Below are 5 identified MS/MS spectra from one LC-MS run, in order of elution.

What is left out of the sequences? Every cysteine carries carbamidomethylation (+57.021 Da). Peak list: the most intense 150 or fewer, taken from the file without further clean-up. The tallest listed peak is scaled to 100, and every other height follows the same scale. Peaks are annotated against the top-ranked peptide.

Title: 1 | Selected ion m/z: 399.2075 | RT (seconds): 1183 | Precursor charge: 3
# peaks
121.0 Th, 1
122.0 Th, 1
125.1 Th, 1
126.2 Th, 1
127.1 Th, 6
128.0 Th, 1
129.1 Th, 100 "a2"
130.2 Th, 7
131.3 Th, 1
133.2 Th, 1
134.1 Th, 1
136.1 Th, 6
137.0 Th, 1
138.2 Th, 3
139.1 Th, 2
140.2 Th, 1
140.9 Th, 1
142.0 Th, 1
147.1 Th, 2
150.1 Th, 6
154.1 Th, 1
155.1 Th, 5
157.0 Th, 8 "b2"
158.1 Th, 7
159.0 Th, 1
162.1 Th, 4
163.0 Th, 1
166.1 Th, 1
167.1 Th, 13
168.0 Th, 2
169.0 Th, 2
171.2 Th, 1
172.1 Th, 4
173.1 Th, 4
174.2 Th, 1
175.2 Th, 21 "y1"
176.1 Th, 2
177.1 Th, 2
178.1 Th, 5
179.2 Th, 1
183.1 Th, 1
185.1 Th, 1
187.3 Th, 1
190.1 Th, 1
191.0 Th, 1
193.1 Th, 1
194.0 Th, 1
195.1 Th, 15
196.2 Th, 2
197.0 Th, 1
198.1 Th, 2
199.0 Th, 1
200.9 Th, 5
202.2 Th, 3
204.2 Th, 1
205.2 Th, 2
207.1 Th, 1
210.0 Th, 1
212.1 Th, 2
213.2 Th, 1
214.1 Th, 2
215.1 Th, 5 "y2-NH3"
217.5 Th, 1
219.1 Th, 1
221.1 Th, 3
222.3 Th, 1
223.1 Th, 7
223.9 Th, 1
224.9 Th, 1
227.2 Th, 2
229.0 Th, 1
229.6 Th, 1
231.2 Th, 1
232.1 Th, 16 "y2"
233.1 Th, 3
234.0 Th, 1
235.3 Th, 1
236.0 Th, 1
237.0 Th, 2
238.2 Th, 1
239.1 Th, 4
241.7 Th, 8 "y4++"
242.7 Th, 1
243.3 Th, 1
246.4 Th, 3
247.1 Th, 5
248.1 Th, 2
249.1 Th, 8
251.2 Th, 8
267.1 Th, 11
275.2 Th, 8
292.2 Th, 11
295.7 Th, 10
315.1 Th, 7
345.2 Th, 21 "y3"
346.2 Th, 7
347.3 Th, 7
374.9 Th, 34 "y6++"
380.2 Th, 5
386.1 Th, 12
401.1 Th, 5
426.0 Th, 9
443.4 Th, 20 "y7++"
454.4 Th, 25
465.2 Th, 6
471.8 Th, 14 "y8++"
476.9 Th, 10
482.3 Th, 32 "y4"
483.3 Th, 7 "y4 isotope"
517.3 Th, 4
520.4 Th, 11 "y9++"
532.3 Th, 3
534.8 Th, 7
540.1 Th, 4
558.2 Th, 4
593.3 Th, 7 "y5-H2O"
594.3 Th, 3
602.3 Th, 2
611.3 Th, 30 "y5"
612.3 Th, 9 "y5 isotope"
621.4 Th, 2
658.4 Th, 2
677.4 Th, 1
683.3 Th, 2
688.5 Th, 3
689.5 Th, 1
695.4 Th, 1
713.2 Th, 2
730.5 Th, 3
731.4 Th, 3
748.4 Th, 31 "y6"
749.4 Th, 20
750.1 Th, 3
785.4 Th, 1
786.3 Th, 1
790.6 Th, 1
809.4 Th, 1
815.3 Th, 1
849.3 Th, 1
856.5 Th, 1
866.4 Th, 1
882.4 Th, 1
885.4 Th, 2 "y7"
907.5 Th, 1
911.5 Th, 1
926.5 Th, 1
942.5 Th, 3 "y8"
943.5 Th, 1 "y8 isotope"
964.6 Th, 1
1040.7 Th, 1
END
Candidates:
1. GVPGHHEHLGR, almost certain
Residues whose order the peaks leave open: G1-V2

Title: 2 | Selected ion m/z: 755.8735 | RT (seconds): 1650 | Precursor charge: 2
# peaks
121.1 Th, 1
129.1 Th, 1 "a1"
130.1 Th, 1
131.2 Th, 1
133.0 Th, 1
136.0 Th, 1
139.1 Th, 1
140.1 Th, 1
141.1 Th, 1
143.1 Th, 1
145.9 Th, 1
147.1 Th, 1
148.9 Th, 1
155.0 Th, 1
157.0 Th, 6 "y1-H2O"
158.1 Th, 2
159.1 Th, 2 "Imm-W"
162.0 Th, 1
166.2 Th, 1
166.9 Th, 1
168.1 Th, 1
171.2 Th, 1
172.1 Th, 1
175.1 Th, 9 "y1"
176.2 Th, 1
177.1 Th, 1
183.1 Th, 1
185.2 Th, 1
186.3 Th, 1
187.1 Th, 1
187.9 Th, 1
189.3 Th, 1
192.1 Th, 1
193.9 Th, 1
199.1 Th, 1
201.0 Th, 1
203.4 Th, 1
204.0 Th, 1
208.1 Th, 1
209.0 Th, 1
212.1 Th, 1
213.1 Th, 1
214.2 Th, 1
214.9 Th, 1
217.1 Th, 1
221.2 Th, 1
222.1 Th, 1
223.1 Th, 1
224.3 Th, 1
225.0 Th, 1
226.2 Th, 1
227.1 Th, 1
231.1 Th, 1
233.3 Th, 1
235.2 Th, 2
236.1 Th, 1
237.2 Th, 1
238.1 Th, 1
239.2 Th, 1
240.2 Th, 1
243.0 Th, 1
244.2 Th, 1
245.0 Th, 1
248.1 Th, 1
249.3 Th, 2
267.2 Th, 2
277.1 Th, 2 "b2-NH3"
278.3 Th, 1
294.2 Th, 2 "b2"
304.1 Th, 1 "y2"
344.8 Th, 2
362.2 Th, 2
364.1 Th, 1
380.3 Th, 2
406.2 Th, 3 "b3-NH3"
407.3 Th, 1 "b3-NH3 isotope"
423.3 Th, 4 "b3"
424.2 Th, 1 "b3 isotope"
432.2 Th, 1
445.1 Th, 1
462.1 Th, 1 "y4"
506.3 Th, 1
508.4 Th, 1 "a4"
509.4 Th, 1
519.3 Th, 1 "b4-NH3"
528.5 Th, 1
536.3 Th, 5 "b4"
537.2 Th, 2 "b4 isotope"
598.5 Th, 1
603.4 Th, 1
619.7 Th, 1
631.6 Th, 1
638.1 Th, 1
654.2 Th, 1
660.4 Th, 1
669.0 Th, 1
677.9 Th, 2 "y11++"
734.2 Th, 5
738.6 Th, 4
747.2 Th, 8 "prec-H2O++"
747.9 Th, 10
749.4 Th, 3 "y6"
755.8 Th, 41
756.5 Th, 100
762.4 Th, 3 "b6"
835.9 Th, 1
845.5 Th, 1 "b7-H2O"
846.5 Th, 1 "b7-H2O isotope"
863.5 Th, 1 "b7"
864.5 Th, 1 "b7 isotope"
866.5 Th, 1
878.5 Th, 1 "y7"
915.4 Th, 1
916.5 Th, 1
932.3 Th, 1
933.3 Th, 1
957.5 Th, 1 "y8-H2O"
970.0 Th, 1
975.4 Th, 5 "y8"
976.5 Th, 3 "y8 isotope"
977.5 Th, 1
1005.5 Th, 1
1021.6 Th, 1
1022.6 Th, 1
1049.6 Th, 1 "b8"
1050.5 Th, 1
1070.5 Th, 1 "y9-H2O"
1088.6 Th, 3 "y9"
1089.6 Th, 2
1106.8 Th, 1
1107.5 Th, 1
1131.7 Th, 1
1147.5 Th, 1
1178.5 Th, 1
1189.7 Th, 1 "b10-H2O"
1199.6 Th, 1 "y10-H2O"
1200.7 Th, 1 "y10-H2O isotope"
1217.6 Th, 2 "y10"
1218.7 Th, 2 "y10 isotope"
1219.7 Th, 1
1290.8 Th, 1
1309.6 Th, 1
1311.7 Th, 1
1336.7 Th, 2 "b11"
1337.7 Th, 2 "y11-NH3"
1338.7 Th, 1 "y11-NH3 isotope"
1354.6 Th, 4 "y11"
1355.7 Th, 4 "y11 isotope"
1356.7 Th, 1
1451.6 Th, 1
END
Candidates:
1. RHEIPETWGTER, almost certain
Source protein: Uncharacterized protein (MSMEI_1229, I7F7Z3)
Location: 42-53
Residues whose order the peaks leave open: G9-T10

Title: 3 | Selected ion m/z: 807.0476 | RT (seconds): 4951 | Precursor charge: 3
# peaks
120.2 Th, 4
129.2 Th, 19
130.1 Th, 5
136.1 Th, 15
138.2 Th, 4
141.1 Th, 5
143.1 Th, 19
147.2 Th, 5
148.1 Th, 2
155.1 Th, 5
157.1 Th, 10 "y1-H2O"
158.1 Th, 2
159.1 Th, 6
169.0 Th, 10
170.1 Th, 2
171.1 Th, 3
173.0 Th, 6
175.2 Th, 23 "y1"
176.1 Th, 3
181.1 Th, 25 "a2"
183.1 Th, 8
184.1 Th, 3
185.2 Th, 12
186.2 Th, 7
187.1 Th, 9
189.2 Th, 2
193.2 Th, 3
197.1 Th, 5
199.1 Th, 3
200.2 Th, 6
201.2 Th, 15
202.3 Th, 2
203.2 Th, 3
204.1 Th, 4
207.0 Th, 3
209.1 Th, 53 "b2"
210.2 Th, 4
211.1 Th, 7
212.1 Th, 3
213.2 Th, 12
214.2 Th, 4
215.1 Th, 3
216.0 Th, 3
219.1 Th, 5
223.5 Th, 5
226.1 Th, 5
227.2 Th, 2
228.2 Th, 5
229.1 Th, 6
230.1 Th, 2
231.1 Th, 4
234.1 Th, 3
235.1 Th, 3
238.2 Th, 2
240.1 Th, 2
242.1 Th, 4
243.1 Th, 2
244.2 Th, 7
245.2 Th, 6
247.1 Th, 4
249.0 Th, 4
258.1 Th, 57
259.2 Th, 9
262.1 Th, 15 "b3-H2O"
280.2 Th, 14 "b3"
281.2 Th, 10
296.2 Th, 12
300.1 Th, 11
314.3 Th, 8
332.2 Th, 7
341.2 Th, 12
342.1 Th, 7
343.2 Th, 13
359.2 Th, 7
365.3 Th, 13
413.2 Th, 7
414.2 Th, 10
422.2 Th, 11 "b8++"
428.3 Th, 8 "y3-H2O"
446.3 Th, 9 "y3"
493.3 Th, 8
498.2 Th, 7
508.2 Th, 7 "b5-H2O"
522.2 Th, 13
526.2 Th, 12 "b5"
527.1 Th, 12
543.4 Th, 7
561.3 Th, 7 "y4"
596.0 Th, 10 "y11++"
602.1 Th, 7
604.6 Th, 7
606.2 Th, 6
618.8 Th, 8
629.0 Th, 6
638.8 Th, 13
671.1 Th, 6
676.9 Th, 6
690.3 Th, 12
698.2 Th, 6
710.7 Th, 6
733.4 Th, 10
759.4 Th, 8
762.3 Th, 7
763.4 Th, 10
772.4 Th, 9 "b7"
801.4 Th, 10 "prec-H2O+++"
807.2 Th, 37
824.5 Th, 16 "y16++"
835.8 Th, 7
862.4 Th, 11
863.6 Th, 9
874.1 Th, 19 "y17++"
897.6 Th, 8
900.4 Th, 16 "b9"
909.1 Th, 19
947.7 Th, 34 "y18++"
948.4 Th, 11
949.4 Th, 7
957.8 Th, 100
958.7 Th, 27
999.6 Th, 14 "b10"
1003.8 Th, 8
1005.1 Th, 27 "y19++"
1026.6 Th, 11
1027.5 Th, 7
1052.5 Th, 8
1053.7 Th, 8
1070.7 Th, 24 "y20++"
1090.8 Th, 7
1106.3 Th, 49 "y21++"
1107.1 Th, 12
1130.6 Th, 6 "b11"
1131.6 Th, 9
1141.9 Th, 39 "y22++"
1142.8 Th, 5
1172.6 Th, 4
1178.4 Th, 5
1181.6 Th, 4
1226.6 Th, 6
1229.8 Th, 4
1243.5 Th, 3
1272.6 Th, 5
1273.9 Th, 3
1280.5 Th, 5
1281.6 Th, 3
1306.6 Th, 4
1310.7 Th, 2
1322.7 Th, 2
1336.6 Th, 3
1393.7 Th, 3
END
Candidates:
1. HAAMDFVAGVMVFPGGGVDDRDR, almost certain
Source protein: NUDIX hydrolase (MSMEI_1017, I7FIX8)
Location: 36-58
Residues whose order the peaks leave open: F13-D19, R21-D22

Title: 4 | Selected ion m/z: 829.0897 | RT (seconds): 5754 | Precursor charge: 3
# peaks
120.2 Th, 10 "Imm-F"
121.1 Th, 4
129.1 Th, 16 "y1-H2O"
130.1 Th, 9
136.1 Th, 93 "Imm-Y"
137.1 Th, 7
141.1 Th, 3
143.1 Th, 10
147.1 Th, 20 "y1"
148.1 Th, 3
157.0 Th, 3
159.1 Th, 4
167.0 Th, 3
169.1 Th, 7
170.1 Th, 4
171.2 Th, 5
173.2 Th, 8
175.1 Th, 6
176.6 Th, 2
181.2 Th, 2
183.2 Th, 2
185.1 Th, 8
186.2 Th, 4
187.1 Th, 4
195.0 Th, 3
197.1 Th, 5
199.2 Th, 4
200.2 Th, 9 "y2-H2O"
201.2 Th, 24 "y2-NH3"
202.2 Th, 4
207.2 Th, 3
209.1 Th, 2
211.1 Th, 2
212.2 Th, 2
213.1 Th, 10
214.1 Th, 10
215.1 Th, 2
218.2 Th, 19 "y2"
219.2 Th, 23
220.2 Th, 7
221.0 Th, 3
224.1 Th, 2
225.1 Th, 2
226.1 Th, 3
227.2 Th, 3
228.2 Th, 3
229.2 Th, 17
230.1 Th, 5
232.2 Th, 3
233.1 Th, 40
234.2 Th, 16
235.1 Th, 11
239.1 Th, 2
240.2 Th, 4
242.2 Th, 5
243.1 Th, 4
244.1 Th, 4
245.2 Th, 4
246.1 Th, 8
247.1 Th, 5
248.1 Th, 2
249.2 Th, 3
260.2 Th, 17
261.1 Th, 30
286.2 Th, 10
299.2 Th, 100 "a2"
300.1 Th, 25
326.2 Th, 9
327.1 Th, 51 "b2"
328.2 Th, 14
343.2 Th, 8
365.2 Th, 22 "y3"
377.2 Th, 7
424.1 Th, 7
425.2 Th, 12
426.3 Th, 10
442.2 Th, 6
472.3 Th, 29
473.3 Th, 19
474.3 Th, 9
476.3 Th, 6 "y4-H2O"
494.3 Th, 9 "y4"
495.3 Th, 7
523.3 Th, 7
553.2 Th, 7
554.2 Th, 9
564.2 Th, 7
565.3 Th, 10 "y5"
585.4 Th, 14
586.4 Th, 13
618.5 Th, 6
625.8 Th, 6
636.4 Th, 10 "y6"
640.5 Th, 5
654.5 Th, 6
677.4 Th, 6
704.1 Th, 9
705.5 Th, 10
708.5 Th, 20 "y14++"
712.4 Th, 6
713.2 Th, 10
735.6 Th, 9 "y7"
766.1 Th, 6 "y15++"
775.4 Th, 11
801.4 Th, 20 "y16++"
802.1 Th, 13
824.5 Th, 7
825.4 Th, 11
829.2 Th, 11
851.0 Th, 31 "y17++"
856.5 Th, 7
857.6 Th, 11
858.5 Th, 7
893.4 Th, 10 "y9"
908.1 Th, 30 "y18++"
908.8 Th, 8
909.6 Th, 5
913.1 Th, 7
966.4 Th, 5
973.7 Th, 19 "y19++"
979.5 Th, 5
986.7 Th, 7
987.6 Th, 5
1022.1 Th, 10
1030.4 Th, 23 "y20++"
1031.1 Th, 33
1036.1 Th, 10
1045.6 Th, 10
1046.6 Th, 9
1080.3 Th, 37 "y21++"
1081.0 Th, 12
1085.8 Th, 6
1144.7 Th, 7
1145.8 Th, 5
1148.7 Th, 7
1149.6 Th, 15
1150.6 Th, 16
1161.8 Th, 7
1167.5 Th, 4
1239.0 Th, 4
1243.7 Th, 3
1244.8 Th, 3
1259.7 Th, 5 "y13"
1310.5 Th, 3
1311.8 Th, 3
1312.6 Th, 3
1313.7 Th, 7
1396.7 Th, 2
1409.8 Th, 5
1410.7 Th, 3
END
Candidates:
1. YYVNMNVADRPGVLSAVAAEFAK, almost certain
Source protein: Homoserine dehydrogenase (MSMEG_4957, A0R221)
Location: 353-375
Residues whose order the peaks leave open: P11-L14, S15-A16

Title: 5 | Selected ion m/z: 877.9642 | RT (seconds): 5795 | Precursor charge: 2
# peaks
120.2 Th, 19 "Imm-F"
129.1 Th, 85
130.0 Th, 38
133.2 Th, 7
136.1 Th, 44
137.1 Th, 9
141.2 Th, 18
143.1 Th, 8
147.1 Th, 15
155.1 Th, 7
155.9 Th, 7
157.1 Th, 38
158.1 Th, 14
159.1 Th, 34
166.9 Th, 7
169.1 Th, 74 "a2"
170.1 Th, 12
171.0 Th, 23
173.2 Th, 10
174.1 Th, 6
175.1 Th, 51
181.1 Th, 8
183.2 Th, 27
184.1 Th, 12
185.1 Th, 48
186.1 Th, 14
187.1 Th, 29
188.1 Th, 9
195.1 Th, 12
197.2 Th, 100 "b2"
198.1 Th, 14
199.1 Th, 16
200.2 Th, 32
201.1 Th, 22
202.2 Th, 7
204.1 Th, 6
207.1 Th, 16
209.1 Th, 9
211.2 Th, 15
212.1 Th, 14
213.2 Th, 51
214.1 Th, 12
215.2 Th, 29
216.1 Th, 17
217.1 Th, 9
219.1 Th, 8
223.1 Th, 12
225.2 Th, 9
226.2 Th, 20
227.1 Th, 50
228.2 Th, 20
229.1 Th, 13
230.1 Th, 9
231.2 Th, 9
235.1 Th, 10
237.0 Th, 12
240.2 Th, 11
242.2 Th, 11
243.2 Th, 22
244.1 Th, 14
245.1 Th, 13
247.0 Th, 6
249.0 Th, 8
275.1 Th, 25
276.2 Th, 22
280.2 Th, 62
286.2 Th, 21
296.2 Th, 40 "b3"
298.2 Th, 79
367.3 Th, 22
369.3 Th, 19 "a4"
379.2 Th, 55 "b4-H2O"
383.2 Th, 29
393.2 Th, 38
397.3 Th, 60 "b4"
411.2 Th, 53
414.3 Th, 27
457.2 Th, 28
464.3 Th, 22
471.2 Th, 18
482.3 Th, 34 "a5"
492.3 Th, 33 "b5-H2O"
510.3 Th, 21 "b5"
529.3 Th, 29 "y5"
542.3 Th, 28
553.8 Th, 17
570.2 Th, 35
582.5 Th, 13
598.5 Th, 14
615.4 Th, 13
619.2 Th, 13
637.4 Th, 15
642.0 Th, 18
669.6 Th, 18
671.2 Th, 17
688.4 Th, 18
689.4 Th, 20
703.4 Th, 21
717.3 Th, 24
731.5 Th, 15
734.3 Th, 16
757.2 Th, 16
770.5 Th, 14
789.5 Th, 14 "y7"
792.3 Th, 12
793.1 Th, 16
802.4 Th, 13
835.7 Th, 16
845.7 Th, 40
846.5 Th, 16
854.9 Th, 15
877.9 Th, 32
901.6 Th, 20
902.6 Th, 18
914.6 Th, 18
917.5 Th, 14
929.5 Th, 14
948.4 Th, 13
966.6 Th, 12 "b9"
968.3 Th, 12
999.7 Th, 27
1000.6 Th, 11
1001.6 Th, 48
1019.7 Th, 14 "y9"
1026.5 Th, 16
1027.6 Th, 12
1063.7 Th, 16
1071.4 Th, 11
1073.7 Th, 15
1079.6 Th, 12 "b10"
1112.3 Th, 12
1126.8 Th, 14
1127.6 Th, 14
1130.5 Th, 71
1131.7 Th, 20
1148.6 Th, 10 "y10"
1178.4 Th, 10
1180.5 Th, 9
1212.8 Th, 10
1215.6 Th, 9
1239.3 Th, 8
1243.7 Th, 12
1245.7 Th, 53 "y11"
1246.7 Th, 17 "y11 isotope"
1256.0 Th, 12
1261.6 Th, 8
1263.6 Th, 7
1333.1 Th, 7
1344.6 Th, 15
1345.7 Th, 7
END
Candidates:
1. VPVTLPEDDLFKGVEP, almost certain
Source protein: Mycothiol S-conjugate amidase (mca, A0R2W9)
Location: 273-288
Residues whose order the peaks leave open: V1-P2, K12-P16

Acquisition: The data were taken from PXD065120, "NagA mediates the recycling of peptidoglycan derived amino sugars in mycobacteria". Organism(s): Mycolicibacterium smegmatis. Conditions of this sample: material: whole cells; medium: Middlebrook 7H9; time: mid-exponential phase (OD600 0.8); genotype: wild type. Proteolysis was carried out with trypsin. The mass spectrometer used for acquisition was Orbitrap Fusion. Low-resolution MS/MS; allow 0.5 m/z on fragment masses.